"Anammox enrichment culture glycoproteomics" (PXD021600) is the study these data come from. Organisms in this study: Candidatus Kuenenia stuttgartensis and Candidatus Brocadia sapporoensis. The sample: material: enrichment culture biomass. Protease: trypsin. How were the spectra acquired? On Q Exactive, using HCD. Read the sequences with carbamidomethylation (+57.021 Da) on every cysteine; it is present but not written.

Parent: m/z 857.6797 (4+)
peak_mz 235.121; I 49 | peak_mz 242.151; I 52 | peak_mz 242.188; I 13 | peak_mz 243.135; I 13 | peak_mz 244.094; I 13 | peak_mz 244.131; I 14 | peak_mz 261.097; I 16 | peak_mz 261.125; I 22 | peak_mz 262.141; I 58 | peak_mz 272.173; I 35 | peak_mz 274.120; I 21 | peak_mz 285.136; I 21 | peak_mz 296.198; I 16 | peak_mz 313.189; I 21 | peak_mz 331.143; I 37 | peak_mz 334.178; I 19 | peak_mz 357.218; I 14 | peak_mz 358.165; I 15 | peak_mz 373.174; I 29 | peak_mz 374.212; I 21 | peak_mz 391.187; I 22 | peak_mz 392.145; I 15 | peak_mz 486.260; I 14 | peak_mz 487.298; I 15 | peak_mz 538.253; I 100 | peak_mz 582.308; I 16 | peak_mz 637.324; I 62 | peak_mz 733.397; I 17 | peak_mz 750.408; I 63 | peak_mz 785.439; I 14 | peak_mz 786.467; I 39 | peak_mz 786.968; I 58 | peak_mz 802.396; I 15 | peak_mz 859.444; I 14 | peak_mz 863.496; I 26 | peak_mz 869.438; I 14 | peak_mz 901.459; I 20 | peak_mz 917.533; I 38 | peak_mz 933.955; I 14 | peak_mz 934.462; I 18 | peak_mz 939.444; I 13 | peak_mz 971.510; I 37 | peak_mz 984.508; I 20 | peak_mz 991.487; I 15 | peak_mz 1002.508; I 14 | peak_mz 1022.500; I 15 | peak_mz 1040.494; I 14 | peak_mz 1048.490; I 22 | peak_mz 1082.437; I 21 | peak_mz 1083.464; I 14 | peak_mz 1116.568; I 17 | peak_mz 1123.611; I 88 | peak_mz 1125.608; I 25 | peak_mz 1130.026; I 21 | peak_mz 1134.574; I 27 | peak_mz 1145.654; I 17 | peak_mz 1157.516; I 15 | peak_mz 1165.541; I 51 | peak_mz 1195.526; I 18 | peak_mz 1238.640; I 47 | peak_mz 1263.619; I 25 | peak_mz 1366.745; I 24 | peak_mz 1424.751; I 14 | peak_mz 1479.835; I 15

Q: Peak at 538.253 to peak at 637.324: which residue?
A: For a gap of 99.071, the match is valine (V), with residue mass 99.068.

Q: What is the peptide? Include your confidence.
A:
1. GYLSPHFVTNQDTMEVELKDPYILVFEDK	99%

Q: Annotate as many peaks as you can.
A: 244.13: y2-H2O, 262.14: y2, 334.18: b3, 357.22: int LKD, 358.17: int EVE, 373.17: y3-H2O, 374.21: int PYI, 391.19: y3, 392.15: int FED, 486.26: int ELKD, 487.30: int PYIL, 538.25: y4, 582.31: int PHFVT, 637.32: y5, 750.41: y6, 802.40: b7, 863.50: y7, 901.46: b8, 984.51: y16^2+, 1002.51: b9, 1022.50: b18-H2O^2+, 1116.57: b10, 1123.61: y9, 1238.64: y10, 1366.75: y11, 1479.84: y12

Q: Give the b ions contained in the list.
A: b3, b7, b8, b9 and b10.

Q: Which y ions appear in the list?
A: y2, y3, y4, y5, y6, y7, y9, y10, y11, y12 and y16.

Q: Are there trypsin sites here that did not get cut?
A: 1 in total, after K19.